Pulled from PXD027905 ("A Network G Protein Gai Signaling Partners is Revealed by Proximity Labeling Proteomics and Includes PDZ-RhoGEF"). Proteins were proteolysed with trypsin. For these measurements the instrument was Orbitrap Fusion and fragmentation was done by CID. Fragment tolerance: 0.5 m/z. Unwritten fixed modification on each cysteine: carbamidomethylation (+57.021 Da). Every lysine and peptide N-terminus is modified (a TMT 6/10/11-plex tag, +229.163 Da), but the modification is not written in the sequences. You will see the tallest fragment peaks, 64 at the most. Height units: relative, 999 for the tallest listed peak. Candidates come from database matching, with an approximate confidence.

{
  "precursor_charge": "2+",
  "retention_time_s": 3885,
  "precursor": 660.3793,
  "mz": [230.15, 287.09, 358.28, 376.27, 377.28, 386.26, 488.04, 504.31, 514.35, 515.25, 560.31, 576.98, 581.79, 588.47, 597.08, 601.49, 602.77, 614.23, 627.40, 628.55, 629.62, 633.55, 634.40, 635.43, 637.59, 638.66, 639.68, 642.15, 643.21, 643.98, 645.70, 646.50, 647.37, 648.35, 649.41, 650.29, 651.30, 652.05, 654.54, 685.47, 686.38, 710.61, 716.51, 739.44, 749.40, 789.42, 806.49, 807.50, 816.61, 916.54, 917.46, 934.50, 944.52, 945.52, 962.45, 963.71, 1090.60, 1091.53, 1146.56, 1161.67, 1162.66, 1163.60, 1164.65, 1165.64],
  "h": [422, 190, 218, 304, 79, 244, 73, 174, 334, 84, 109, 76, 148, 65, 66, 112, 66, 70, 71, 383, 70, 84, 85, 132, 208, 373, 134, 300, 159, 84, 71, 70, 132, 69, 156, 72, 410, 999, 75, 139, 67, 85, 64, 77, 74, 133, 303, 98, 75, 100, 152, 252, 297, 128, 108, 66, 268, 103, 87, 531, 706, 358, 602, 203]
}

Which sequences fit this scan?
GVQGNMQK
Probability correct: 0.99

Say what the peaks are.
651.30 [precursor-H2O++], 514.35 [b3+], 376.27 [y1+], 806.49 [y5+], 944.52 [b7+], 934.50 [y6+], 386.26 [b2+], 358.28 [a2+ or y1-H2O+], 287.09 [b1+], 504.31 [y2+], 917.46 [y6-NH3+], 685.47 [b5+], 789.42 [y5-NH3+], 635.43 [y3+], 945.52 [b7+ isotope], 807.50 [y5+ isotope], 515.25 [b3+ isotope], 377.28 [y1+ isotope], 816.61 [b6+], 749.40 [y4+], 686.38 [b5+ isotope]

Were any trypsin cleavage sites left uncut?
No.

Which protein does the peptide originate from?
Reticulon-3 (RTN3, O95197), residues 435 to 442.

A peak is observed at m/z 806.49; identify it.
The ion y5+ accounts for m/z 806.49: the last 5 residues (GNMQK), charge 1+.